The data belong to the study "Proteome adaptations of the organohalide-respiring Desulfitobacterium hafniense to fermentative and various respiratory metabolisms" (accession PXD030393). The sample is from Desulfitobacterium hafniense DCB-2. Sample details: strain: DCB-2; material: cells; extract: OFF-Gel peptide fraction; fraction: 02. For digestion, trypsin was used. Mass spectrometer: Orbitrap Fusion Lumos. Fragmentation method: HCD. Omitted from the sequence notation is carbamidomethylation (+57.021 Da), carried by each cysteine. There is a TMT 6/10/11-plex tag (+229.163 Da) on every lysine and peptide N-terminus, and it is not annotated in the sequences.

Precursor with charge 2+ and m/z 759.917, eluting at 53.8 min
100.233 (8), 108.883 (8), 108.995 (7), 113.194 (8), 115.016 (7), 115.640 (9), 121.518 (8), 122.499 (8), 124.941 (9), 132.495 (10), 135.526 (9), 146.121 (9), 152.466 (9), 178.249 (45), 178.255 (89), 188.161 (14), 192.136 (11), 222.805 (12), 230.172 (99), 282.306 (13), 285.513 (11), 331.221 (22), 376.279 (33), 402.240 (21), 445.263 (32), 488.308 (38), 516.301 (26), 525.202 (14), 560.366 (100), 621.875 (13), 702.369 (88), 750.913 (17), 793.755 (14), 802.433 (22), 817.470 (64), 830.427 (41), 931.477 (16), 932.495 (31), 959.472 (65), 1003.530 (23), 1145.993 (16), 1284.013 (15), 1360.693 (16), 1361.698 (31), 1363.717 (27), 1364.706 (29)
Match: TNAADGAEPSK (99%)
Modified residues: only the fixed ones | Molecular formula: C58[13C]8H109N15[15N]2O23 | Bonds covered: 8 of 10 | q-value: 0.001 | Taxon: Desulfitobacterium hafniense | Observed mass: 1517.819 Da | Stretches of unproven order: G6-A7, P9-S10
Ion assignments: 230.172 = intact tag | 331.221 = b1 | 376.279 = y1 | 445.263 = b2 | 488.308 = a3 | 516.301 = b3 | 560.366 = y3 | 702.369 = b5 | 750.913 = prec-H2O(2+) | 802.433 = a7 | 817.470 = y6 | 830.427 = b7 | 931.477 = a8 | 932.495 = y7 | 959.472 = b8 | 1003.530 = y8